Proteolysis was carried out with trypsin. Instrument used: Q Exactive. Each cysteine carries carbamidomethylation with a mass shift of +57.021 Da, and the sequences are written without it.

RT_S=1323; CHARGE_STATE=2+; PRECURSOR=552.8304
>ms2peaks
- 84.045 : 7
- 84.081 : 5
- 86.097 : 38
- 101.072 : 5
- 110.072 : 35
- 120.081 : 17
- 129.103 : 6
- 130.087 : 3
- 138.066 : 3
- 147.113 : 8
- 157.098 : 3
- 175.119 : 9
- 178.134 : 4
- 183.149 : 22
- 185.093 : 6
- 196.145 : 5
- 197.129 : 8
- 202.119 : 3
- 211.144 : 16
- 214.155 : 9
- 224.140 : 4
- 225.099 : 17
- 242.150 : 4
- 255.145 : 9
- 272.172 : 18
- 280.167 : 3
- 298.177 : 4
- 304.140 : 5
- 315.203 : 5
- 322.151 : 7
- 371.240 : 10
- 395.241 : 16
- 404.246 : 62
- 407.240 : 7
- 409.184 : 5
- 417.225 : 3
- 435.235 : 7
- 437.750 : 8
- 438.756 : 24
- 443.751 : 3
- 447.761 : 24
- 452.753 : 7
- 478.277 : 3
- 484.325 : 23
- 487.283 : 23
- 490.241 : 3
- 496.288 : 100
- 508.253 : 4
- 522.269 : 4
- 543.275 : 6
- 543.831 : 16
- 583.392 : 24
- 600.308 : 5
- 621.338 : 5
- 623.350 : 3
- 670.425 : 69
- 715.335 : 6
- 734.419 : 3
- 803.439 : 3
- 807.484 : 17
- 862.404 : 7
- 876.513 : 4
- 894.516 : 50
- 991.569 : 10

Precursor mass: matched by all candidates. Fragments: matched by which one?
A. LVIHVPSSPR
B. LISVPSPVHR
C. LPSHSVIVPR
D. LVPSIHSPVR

Best fit: C

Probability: 99%
Explained peaks:
imm L/I	86.097
imm H	110.072
int. PS-CO	157.098
y1	175.119
a2	183.149
int. PS	185.093
int. VP	197.129
b2	211.144
int. SH	225.099
y2-NH3	255.145
y2	272.172
b3-H2O	280.167
b3	298.177
int. PSH-H2O	304.140
int. PSH	322.151
y3	371.240
y7-H2O++	395.241
y7++	404.246
a4	407.240
int. PSHS	409.184
b4-H2O	417.225
b4	435.235
y8-H2O++	438.756
y8++	447.761
y4	484.325
y9-H2O++	487.283
y9++	496.288
int. PSHSV	508.253
b5	522.269
y5	583.392
b6	621.338
y6	670.425
b7	734.419
y7	807.484
y8-H2O	876.513
y8	894.516
y9	991.569